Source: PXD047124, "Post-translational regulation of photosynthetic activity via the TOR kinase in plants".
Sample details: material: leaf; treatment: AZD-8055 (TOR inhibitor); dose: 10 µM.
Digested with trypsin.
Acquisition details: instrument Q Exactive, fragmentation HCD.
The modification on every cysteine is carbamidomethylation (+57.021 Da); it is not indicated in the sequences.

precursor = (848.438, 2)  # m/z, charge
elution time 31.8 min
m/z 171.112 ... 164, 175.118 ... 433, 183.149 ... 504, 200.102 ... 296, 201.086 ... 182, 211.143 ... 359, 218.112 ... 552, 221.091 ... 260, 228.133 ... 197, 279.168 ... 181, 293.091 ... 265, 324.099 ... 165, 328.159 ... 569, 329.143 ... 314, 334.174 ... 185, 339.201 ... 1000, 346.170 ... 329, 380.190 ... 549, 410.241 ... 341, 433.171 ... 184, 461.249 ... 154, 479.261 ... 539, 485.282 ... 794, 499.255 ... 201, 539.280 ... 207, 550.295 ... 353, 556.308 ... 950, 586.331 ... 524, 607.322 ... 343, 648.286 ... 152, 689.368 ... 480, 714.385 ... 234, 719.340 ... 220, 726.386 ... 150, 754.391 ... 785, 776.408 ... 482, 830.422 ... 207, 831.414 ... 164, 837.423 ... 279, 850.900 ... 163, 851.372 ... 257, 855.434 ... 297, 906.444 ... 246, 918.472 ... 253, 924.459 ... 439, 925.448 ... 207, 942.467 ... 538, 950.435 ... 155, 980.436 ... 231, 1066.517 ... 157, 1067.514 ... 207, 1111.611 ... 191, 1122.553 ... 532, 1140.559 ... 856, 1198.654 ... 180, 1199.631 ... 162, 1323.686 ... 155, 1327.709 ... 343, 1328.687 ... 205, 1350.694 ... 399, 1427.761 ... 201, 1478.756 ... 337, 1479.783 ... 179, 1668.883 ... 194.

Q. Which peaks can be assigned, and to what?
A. [(218.112, "y2 +AQ"), (346.170, "y3 +Q"), (556.308, "y5 +PI"), (380.190, "b3 +EIH"), (479.261, "b4 +V"), (550.295, "b5 +A"), (607.322, "b6 +G"), (754.391, "b7 +F"), (855.434, "b8 +T"), (942.467, "b9 +S"), (1140.559, "b11 +PT"), (1350.694, "b13 +PI"), (1478.756, "b14 +Q"), (200.102, "y2-H2O"), (201.086, "y2-NH3"), (328.159, "y3-H2O"), (329.143, "y3-NH3"), (539.280, "y5-NH3"), (925.448, "y9-NH3"), (461.249, "b4-H2O"), (837.423, "b8-H2O"), (924.459, "b9-H2O"), (1122.553, "b11-H2O"), (726.386, "a7"), (171.112, "int. VA"), (183.149, "int. PI-CO"), (211.143, "int. PI"), (228.133, "int. VAG"), (339.201, "int. PIQ"), (410.241, "int. PIQA")]

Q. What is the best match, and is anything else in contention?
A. {"EIHVAGFTSPTPIQAQ": "99%"}

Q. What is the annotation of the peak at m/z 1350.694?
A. Peak m/z 1350.694 -> b13: the first 13 residues (EIHVAGFTSPTPI), charge 1+.

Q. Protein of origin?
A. RNA helicase (LOC104217693, A0A1U7VMW2, Nicotiana sylvestris), residues 501 to 516 (not unique: other genes encoding it, 2).

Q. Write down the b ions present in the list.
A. b3, b4, b5, b6, b7, b8, b9, b11, b13 and b14.